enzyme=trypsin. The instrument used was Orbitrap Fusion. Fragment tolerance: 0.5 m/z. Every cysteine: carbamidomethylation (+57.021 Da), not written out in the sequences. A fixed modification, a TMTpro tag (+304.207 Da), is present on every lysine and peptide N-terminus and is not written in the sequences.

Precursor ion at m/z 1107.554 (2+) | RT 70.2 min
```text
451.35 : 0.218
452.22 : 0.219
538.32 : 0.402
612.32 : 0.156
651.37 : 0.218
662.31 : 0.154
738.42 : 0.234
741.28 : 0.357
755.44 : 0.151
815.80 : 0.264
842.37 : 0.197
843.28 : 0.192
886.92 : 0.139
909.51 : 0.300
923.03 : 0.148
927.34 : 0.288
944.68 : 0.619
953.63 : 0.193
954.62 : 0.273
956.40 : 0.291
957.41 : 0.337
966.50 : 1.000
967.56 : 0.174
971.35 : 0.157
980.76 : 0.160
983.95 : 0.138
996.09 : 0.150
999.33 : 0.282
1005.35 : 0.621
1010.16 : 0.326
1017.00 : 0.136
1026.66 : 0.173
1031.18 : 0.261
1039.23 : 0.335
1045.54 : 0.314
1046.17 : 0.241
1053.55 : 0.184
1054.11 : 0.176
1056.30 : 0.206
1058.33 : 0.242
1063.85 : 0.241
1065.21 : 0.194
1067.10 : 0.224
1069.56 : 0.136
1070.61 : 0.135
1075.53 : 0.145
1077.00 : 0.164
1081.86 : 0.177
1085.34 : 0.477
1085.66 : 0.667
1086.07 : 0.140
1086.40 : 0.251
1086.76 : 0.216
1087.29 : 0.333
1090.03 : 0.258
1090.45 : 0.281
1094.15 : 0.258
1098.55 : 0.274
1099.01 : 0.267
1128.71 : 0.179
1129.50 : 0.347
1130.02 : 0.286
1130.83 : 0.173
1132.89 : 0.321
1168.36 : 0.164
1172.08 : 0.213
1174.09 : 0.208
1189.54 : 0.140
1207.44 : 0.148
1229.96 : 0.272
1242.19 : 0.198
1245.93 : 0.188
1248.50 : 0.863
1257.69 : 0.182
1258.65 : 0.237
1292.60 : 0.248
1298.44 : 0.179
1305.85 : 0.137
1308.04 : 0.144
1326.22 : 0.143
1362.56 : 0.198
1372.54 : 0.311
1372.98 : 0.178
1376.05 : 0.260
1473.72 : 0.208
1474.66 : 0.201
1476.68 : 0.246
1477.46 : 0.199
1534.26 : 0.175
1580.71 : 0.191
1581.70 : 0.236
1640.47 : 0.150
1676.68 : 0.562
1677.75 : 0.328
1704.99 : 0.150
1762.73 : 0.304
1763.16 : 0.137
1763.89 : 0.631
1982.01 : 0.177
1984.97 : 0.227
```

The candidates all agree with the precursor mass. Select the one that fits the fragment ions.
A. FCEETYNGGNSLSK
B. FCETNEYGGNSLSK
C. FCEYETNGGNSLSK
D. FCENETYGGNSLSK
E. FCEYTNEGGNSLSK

Which one? B, FCETNEYGGNSLSK.

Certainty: confident
Annotated peaks: 451.35 = y1+, 538.32 = y2+, 651.37 = y3+, 738.42 = y4+, 909.51 = y6+, 966.50 = y7+, 1129.50 = y8+, 1258.65 = y9+, 1372.54 = y10+, 1473.72 = y11+, 1762.73 = y13+, 452.22 = b1+, 612.32 = b2+, 741.28 = b3+, 842.37 = b4+, 956.40 = b5+, 1085.34 = b6+, 1248.50 = b7+, 1362.56 = b9+, 1476.68 = b10+, 1676.68 = b12+, 1098.55 = p-H2O++, 967.56 = y7+ 13C, 1474.66 = y11+ 13C, 1677.75 = b12+ 13C